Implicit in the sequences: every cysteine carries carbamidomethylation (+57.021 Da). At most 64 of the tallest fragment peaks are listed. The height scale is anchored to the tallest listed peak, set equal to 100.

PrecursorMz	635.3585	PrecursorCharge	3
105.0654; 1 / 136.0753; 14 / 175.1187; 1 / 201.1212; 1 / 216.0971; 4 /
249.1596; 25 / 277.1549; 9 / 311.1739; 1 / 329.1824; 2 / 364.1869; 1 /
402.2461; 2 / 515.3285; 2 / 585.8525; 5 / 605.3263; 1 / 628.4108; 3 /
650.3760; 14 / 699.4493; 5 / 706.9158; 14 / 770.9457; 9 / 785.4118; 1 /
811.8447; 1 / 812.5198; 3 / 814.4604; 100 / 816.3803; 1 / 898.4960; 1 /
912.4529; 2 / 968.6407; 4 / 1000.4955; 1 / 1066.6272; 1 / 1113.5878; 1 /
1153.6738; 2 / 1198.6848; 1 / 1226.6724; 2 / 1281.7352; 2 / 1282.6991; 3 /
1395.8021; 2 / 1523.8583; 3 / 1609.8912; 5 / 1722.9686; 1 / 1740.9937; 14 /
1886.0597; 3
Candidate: YLSQIESDRLALLQVR
Estimated confidence: confident
Elemental formula: C84H142N24O26; Theoretical neutral mass: 1903.0527 Da; Error: +0.5 ppm; Intensity explained: 92%; Order taken from the database: S7-D8, R9-L10, Q14-V15
Assigned peaks:
mz,ion
814.4604,y14^2
249.1596,a2
136.0753,Y immonium
1740.9937,y15
706.9158,y12^2
650.3760,y11^2
277.1549,b2
770.9457,y13^2
585.8525,y10^2
699.4493,y6
1609.8912,y14-H2O
968.6407,y8
216.0971,internal SQ
628.4108,y5
1282.6991,y11-NH3
1523.8583,y13-NH3
1153.6738,y10-NH3
515.3285,y4
402.2461,y3
1395.8021,y12-NH3
1281.7352,y11-H2O
329.1824,internal LSQ
175.1187,y1
364.1869,b3
1722.9686,y15-H2O
605.3263,b5
1066.6272,y9-NH3
311.1739,internal LSQ-H2O

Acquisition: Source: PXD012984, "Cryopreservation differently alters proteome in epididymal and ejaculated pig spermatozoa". Source organism: Sus scrofa domesticus. Recorded for this sample: material: spermatozoa. Enzymatic digestion was performed using trypsin. Spectrometer: TripleTOF 5600.